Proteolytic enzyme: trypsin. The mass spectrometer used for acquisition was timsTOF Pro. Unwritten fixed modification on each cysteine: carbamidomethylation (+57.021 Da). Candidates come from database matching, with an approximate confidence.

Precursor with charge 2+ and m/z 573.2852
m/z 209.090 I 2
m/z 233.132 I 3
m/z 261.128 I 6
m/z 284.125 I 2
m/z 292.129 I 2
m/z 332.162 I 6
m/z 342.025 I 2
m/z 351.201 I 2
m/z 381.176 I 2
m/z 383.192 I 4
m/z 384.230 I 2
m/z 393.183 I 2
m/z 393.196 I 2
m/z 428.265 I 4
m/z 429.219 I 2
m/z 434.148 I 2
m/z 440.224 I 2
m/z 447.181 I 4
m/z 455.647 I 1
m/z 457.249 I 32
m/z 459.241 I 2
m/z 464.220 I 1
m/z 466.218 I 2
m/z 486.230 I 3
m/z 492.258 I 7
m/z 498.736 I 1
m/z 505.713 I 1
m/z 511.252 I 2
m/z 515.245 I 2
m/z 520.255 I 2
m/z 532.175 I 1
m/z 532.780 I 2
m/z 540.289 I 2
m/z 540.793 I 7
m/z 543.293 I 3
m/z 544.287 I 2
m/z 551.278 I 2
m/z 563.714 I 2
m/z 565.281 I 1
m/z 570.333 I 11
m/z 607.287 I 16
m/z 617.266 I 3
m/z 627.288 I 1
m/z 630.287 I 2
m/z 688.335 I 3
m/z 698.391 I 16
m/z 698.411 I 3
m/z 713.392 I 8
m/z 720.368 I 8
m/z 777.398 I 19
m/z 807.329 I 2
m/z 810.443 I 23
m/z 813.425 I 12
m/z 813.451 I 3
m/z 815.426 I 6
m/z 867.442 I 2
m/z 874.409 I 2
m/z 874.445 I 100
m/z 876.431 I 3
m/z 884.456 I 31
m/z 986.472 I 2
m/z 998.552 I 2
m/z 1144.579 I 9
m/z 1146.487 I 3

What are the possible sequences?
AAEPGLDVM[+15.9949]AR 0.99

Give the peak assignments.
mz,ion
284.13,internal-EPG
383.19,internal-PGLD
393.20,y3
428.27,y4-CH4SO
429.22,y8-NH3++
492.26,y4
607.29,y5
713.39,y7-CH4SO
720.37,y6
777.40,y7
810.44,y8-CH4SO
874.45,y8
986.47,y9-NH3
Apparently also in the isolation window: M[+15.9949]LADQIPNAR/2 at m/z 572.79, with b2 261.13, b3 332.16, y4 457.25, y5 570.33, b6 688.34, y6 698.39, y7 813.43, y8 884.46